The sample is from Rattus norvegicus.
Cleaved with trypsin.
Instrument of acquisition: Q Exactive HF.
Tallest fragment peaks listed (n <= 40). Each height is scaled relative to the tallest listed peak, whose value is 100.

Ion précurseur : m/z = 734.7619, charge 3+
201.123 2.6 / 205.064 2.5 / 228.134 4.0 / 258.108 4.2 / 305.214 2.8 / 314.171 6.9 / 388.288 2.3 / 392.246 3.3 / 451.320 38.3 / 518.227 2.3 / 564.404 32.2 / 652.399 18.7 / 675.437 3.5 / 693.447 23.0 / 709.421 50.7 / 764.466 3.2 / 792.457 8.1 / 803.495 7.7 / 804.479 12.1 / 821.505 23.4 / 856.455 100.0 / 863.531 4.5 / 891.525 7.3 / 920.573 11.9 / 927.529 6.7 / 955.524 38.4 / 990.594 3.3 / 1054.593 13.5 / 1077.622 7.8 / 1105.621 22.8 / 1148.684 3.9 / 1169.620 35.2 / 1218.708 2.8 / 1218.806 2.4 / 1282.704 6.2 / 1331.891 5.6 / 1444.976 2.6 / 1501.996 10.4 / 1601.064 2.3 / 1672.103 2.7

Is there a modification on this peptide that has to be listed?
Yes, report a TMTpro tag on the N-terminus, oxidation on M5 and a TMTpro tag on K14.

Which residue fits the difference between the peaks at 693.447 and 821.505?
A residue mass of 128.059, that of glutamine (Q), matches the observed gap of 128.058.

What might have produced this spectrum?
[TMTpro]-SFLGM[Oxidation]VVDIVQELK[TMTpro] [firm]

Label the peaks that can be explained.
y1 +K[TMTpro] at 451.320 | y2 +L at 564.404 | y3 +E at 693.447 | y4 +Q at 821.505 | y5 +V at 920.573 | y7 +DI at 1148.684 | b1 +[TMTpro]-S at 392.246 | b3 +FL at 652.399 | b4 +G at 709.421 | b5 +M[Oxidation] at 856.455 | b6 +V at 955.524 | b7 +V at 1054.593 | b8 +D at 1169.620 | b9 +I at 1282.704 | y3-18 at 675.437 | y4-18 at 803.495 | y4-17 at 804.479 | b5-64 at 792.457 | b6-64 at 891.525 | b7-64 at 990.594 | b8-64 at 1105.621 | b9-64 at 1218.708 | a6 at 927.529 | GM[Oxidation] internal at 205.064 | VQ internal at 228.134 | QE internal at 258.108 | VVD internal at 314.171 | whole tag at 305.214

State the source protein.
Pyridoxal kinase (Pdxk, O35331), residues 89 to 102.